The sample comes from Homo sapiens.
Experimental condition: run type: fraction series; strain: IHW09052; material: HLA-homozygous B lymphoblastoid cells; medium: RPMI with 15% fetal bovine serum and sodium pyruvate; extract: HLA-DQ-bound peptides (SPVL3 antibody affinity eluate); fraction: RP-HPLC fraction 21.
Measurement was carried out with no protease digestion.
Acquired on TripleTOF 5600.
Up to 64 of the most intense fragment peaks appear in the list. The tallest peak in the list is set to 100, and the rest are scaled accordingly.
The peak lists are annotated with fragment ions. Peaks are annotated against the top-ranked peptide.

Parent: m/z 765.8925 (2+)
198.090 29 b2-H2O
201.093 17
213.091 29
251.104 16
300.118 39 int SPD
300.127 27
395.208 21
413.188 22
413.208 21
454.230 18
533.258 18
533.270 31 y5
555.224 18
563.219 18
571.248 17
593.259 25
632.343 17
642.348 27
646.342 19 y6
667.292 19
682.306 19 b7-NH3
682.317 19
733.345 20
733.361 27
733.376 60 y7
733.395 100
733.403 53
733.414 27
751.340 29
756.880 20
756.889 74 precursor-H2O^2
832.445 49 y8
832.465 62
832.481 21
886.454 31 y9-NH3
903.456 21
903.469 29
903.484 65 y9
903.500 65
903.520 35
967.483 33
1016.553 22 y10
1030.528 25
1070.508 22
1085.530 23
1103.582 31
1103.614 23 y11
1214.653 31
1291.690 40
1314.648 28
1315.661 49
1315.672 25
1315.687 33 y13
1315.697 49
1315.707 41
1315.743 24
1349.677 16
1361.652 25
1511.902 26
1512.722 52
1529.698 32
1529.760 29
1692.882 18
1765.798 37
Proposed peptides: {"QSPDSLAVSLGERAT": "99%"}
Modified residues: none
Elemental formula: C63H107N19O25
Calculated monoisotopic mass: 1529.7686 Da
Mass error: +1.2 ppm
Backbone bonds with an ion: 8 of 14
Organism: Homo sapiens
Observed mass: 1529.770 Da